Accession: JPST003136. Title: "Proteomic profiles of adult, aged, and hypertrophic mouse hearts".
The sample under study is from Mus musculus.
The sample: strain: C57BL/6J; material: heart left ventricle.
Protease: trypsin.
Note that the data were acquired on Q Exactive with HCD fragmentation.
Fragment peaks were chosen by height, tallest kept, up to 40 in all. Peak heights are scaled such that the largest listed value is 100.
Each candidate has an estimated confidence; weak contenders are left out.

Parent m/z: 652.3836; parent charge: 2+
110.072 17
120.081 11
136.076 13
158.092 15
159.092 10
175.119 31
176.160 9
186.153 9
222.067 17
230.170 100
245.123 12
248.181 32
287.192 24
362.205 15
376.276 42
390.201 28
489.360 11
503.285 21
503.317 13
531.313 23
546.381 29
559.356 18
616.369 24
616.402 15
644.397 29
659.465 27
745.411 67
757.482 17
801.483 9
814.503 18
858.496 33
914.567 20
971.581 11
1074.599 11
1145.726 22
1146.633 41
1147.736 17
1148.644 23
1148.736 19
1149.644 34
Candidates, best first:
1. [TMT6plex]-C[Carbamidomethyl]LIEILASR | 0.99
Mods: a TMT 6/10/11-plex tag on the N-terminus and carbamidomethylation on C1
Calculated monoisotopic mass: 1302.7532 Da
Matched intensity: 43%
Neutral mass: 1302.753 Da
Annotated peaks:
110.072 17 ?
120.081 11 ?
136.076 13 ?
158.092 15 y1-NH3
159.092 10 ?
175.119 31 y1
176.160 9 ?
186.153 9 ?
222.067 17 ?
230.170 100 intact tag
245.123 12 y2-NH3
248.181 32 ?
287.192 24 ?
362.205 15 a1
376.276 42 ?
390.201 28 b1
489.360 11 ?
503.285 21 b2
503.317 13 ?
531.313 23 ?
546.381 29 ?
559.356 18 y5
616.369 24 b3
616.402 15 ?
644.397 29 ?
659.465 27 ?
745.411 67 b4
757.482 17 ?
801.483 9 y7
814.503 18 ?
858.496 33 b5
914.567 20 y8
971.581 11 b6
1074.599 11 ?
1145.726 22 ?
1146.633 41 ?
1147.736 17 ?
1148.644 23 ?
1148.736 19 ?
1149.644 34 ?
Another precursor seems to contribute: [TMT6plex]-GPFLLGIK[TMT6plex] [z=2] - y1 376.28, y2 489.36, b3 531.31, y3 546.38, b4 644.40, y4 659.47, b5 757.48, b6 814.50